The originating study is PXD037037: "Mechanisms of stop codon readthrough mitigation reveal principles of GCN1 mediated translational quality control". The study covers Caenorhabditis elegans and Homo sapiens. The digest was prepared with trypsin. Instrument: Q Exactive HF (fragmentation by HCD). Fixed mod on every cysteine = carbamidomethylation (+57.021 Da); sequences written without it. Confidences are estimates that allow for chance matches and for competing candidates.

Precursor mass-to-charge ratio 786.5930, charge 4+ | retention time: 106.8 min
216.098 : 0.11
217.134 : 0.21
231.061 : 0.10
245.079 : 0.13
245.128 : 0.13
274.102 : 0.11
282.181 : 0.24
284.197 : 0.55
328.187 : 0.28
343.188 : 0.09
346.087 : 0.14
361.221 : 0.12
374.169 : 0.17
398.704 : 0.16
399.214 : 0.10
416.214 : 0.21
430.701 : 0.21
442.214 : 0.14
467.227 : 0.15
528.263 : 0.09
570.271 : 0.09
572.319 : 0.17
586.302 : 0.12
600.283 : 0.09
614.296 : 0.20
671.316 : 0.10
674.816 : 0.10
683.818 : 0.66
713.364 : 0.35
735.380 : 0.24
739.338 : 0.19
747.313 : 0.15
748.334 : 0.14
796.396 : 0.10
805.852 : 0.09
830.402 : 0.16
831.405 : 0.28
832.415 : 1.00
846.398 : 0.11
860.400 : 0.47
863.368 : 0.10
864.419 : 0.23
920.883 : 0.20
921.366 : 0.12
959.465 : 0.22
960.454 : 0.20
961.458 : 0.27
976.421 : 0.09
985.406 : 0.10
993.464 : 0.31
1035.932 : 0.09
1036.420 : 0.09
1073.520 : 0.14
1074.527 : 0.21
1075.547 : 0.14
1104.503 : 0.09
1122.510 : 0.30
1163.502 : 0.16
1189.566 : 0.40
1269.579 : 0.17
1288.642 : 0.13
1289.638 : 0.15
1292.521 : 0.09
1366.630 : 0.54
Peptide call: LSEHFVM(+15.99)VNTEDDDEPFEEEYRPDGK (99%)
Modifications: oxidation on M7 | Molecular formula: C135H195N33O52S | Bonds covered: 19 of 25 | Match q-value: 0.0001 | Measured neutral mass: 3142.343 Da | Residues the ladder does not order: L1-H4, P23-K26
Peak identities: internal-NT = 216.098, internal-PF-CO = 217.134, internal-DD = 231.061, internal-ED = 245.079, internal-PF = 245.128, internal-DDD = 346.087, internal-EPF = 374.169, y4 = 416.214, b7 2+ = 430.701, b4 = 467.227, y5 = 572.319, a5 = 586.302, b5 = 614.296, y11-H2O 2+ = 674.816, y11 2+ = 683.818, b6 = 713.364, y6 = 735.380, y12-H2O 2+ = 739.338, y12 2+ = 748.334, b7-CH4SO = 796.396, y13 2+ = 805.852, b7 = 860.400, y14 2+ = 863.368, y7 = 864.419, y15 2+ = 920.883, b8 = 959.465, y16 2+ = 985.406, y8 = 993.464, y17 2+ = 1035.932, b9 = 1073.520, y9-H2O = 1104.503, y9 = 1122.510, y10 = 1269.579, y11 = 1366.630